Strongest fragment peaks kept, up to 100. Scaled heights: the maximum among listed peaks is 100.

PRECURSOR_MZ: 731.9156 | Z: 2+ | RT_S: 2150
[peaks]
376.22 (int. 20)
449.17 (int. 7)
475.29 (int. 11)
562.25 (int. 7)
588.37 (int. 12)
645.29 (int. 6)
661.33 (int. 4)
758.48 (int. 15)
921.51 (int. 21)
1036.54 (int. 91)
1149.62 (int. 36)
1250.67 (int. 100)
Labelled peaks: y4 376.22, y5 475.29, y6 588.37, y8 758.48, y9 921.51, y10 1036.54, y11 1149.62, y12 1250.67, int. LDM(diox)G 449.17
Match: VITLDM(diox)GLLVAGTK
Reliability: fairly high
Other contenders: none close
Mods: dioxidation on M6
Chemical formula: C64H115N15O21S
Monoisotopic mass: 1461.8113 Da
Mass error: +3.7 ppm
Explained intensity: 95%
Cleavages seen: 8 of 13
Neutral mass: 1461.817 Da

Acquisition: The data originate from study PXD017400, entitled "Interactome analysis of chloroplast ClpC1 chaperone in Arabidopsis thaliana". Species of origin: Arabidopsis thaliana. Sample conditions: material: rosette leaf, StrepTactin affinity eluate. Proteins were subjected to digestion with trypsin. Acquisition instrument: Q Exactive.